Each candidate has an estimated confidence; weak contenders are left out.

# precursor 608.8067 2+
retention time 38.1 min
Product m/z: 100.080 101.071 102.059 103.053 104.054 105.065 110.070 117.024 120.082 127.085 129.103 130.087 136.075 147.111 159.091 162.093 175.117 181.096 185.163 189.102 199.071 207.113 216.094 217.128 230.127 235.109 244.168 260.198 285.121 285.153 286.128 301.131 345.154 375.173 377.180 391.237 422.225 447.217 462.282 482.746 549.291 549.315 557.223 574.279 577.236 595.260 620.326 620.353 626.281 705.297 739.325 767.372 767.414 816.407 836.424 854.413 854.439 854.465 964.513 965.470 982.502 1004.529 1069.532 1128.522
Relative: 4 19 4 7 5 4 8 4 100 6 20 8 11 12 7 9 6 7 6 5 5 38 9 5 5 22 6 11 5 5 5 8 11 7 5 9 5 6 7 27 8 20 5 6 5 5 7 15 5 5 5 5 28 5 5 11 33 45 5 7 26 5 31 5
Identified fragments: 147.111 (y1), 260.198 (y2), 391.237 (y3), 462.282 (y4), 549.315 (y5), 620.353 (y6), 767.414 (y7), 854.439 (y8), 982.502 (y9), 1069.532 (y10), 235.109 (b2), 129.103 (y1-H2O), 130.087 (y1-NH3), 836.424 (y8-H2O), 965.470 (y9-NH3), 482.746 (y9-H2O^2), 345.154 (b3-H2O), 207.113 (a2), 377.180 (internal FASA), 101.071 (imm. Q), 104.054 (imm. M), 120.082 (imm. F)
Match: FSQSFASAMIK 99%
Mods: none
Chemical formula: C55H85N13O16S
Precursor mass error: +2.5 ppm
Cleavages seen: 10 of 10
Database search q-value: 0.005

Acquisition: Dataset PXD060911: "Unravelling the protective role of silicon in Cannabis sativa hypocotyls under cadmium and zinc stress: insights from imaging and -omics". Sample species: Cannabis sativa. Sample conditions: material: hypocotyl; treatment: cadmium + silicon. Digestion protease: trypsin. Fragmentation: CID; instrument: TripleTOF 6600.